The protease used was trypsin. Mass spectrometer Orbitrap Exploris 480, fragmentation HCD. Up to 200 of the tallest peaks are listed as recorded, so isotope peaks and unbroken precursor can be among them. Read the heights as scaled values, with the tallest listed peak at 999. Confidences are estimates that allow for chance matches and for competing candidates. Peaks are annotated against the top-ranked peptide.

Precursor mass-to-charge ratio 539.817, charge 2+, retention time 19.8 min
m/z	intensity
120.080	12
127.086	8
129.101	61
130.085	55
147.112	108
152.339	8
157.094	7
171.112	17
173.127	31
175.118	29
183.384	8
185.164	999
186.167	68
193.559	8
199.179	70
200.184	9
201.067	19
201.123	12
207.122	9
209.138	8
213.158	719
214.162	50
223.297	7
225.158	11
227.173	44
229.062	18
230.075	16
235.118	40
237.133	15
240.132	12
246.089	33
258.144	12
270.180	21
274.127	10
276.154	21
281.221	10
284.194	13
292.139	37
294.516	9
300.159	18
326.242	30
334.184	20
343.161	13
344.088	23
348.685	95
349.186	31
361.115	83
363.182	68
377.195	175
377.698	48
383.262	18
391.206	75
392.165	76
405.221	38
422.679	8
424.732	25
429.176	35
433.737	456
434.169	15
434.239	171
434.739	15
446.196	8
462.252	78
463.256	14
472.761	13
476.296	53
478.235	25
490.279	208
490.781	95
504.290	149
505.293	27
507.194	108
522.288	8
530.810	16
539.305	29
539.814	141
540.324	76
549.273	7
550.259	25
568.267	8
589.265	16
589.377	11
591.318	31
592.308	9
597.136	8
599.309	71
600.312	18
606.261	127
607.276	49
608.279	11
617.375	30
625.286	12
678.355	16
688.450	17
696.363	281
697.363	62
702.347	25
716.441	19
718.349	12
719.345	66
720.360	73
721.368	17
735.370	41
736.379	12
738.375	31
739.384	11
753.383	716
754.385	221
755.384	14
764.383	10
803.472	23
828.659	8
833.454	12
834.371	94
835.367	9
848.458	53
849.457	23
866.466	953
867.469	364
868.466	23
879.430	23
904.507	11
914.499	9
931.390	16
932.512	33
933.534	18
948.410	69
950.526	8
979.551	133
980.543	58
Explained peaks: 129.101 -> y1-H2O; 130.085 -> y1-NH3; 147.112 -> y1; 171.112 -> internal-LG; 185.164 -> a2; 186.167 -> a2 M+1; 199.179 -> internal-LL-CO; 200.184 -> internal-LL-CO M+1; 207.122 -> internal-PH-CO; 209.138 -> internal-HV-CO; 213.158 -> b2; 214.162 -> b2 M+1; 227.173 -> internal-LL; 235.118 -> internal-PH; 237.133 -> internal-HV; 258.144 -> y2-H2O; 276.154 -> y2; 284.194 -> internal-LLG; 292.139 -> internal-GPH; 300.159 -> y5²⁺; 326.242 -> b3; 334.184 -> internal-PHV; 348.685 -> y6²⁺; 349.186 -> y6²⁺ M+1; 363.182 -> y3; 377.195 -> y7²⁺; 377.698 -> y7²⁺ M+1; 383.262 -> b4; 391.206 -> internal-GPHV; 405.221 -> internal-LGPH; 424.732 -> y8-H2O²⁺; 433.737 -> y8²⁺; 434.239 -> y8²⁺ M+1; 434.739 -> y8²⁺ M+2; 462.252 -> y4; 463.256 -> y4 M+1; 490.279 -> y9²⁺; 490.781 -> y9²⁺ M+1; 530.810 -> prec-H2O²⁺; 539.814 -> prec²⁺; 550.259 -> internal-PHVSE; 589.377 -> a6; 599.309 -> y5; 600.312 -> y5 M+1; 617.375 -> b6; 678.355 -> y6-H2O; 688.450 -> a7; 696.363 -> y6; 697.363 -> y6 M+1; 716.441 -> b7; 735.370 -> y7-H2O; 736.379 -> y7-H2O M+1; 753.383 -> y7; 754.385 -> y7 M+1; 755.384 -> y7 M+2; 803.472 -> b8; 848.458 -> y8-H2O; 849.457 -> y8-H2O M+1; 866.466 -> y8; 867.469 -> y8 M+1; 868.466 -> y8 M+2; 914.499 -> b9-H2O; 932.512 -> b9; 979.551 -> y9
Assignment: VLLGPHVSEK
Probability: 0.99
Not ruled out: -
Elemental formula: C49H83N13O14
Calculated monoisotopic mass: 1077.6182 Da
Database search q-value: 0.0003
Order taken from the database: none